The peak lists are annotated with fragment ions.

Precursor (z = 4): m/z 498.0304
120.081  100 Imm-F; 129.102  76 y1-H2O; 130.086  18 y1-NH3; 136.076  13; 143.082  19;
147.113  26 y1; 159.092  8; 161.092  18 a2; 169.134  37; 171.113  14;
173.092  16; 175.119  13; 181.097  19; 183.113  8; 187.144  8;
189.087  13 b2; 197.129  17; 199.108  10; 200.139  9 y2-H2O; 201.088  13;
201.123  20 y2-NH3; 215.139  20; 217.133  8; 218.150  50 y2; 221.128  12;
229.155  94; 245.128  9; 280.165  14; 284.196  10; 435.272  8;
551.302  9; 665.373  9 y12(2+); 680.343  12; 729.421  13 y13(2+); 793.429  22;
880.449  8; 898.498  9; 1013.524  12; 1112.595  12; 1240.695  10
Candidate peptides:
1. STFPVKVDTLRIDLADAK [high, 90%]
Modified residues: none
Error: -0.9 ppm
Cleavages seen: 5 of 17
Source protein: Short-chain dehydrogenase/reductase-like protein SDR (AA0117_g3966, A0A177DJE3)
Precursor neutral mass: 1988.092 Da
Order taken from the database: S1-T2, F3-V5, V7-D16

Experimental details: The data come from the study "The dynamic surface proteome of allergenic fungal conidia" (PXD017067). Sample details: organism: Alternaria alternata; material: resting conidia. The protein sample was treated with trypsin for digestion. Instrument used: Q Exactive.